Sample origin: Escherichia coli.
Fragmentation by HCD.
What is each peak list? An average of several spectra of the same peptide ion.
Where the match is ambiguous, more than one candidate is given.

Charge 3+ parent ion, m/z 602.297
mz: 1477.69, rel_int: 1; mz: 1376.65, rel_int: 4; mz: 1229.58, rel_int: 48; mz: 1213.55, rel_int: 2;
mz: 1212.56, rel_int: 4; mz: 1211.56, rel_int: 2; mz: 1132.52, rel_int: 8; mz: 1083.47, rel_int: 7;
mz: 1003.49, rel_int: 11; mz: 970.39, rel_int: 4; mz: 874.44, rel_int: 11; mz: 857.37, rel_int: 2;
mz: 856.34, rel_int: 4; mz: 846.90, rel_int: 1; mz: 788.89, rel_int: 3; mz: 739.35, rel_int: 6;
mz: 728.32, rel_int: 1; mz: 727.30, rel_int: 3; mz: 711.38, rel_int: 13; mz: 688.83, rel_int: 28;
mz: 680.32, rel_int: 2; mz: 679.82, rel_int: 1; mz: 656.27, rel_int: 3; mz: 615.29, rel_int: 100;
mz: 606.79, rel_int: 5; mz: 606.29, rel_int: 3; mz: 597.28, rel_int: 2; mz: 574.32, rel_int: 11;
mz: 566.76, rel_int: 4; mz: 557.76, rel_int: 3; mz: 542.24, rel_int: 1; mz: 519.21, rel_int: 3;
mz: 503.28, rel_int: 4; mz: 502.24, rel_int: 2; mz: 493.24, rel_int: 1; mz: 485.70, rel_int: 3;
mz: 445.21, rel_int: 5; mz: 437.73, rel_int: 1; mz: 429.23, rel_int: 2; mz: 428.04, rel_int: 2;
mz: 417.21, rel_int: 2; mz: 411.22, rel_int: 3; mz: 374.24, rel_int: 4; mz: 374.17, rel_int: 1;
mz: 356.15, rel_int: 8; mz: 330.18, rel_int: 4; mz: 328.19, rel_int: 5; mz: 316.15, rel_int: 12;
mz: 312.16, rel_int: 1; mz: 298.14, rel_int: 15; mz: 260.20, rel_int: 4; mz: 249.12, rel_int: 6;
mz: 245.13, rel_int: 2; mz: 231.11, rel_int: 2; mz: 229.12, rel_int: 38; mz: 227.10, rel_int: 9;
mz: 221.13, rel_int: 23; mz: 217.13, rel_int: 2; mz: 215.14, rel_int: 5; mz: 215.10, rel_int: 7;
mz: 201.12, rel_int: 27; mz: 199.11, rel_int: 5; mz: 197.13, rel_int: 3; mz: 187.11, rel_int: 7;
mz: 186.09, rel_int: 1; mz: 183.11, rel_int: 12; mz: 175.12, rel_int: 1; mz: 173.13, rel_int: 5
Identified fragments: y2 260.20; y3 374.24; y4 503.28; y5 574.32; y6 711.38; y7 874.44; y7++ 437.73; y8 1003.49; y8++ 502.24; y9 1132.52; y9++ 566.76; y10 1229.58; y10++ 615.29; y11 1376.65; y11++ 688.83; y12 1477.69; y12++ 739.35; y13++ 788.89; b2 229.12; b3 328.19; b4 429.23; y8-H2O++ 493.24; y9-H2O++ 557.76; y10-H2O 1211.56; y10-NH3 1212.56; y10-H2O++ 606.29; y10-NH3++ 606.79; y11-H2O++ 679.82; b4-H2O 411.22; b10-H2O 1213.55; a2 201.12; int DV-CO 187.11; int PE-CO 199.11; int DV 215.10; int FP-CO 217.13; int TF-CO 221.13; int PE 227.10; int TF-H2O 231.11; int FP 245.13; int TF 249.12; int DVT-H2O 298.14; int DVT 316.15; int PEE 356.15; int FPE 374.17; int PEEY 519.21; int PEEYH 656.27; int PEEYHA 727.30; y11-H2O++ M+1 680.32
Assignment: IDVTFPEEYHAENLK
Confidence in the match: 0.99
PTMs: none
Chemical formula: C82H121N19O27
Monoisotopic mass: 1803.8679 Da
Share of listed intensity explained: 87%
Cleavages seen: 12 of 14
Protein match: Trigger factor (tig, P0A850)
Location: 213-227
Protein's organism: Escherichia coli
Order not fixed by the main ion series: I1-D2, L14-K15